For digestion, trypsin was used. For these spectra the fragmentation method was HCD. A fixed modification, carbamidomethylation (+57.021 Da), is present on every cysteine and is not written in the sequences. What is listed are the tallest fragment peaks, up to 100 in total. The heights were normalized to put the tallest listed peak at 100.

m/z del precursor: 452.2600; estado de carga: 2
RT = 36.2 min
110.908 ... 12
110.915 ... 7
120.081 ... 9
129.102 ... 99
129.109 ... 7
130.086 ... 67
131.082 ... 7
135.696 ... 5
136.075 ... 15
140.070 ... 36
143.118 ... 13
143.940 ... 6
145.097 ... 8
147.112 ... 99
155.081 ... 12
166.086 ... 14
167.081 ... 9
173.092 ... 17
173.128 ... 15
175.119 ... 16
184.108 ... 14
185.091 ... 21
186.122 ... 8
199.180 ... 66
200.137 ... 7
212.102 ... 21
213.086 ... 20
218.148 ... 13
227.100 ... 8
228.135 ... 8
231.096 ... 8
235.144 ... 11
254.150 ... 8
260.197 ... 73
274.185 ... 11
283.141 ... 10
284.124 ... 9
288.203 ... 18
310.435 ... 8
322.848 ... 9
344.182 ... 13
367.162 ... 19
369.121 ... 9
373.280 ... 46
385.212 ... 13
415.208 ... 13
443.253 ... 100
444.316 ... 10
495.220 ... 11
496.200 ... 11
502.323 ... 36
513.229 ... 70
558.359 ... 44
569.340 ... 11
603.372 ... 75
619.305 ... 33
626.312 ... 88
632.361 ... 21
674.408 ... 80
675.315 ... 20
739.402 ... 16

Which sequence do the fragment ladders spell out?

The precursor ion (m/z 452.2600, charge 2+) has a neutral mass of 902.505 Da.

Take water plus a proton (19.018) as the start and read the y series from the C-terminus:
y1 147.112: +128.094 = K
y2 260.197: +113.085 = L/I
y3 373.280: +113.083 = L/I
y4 502.323: +129.043 = perhaps E
y5 603.372: +101.049 = T
y6 674.408: +71.036 = A
MH+ - last y ion: 229.10 = a gap that may be Q + T (this step gives no order)

The steps fix (229.10 Da)AT(129.043 Da)LLK, where a mass stands for residues that they leave open. L stands for leucine or isoleucine, which have the same mass.

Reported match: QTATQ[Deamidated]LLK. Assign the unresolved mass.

QT accounts for the 229.10 gap (calc. 229.106).
Q[Deamidated] accounts for the 129.043 gap (calc. 129.043).
The peptide's calculated mass is 902.507 Da.

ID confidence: 0.99
Assigned peaks: 129.102 [y1-H2O], 130.086 [y1-NH3], 145.097 [int. TA-CO], 147.112 [y1], 155.081 [int. TA-H2O], 173.092 [int. TA], 212.102 [b2-H2O], 213.086 [b2-NH3], 231.096 [int. TQ[Deamidated]], 260.197 [y2], 283.141 [b3-H2O], 284.124 [b3-NH3], 344.182 [int. TQ[Deamidated]L], 373.280 [y3], 443.253 [precursor-H2O++], 502.323 [y4], 513.229 [b5-H2O], 603.372 [y5], 626.312 [b6-H2O], 674.408 [y6], 739.402 [b7-H2O]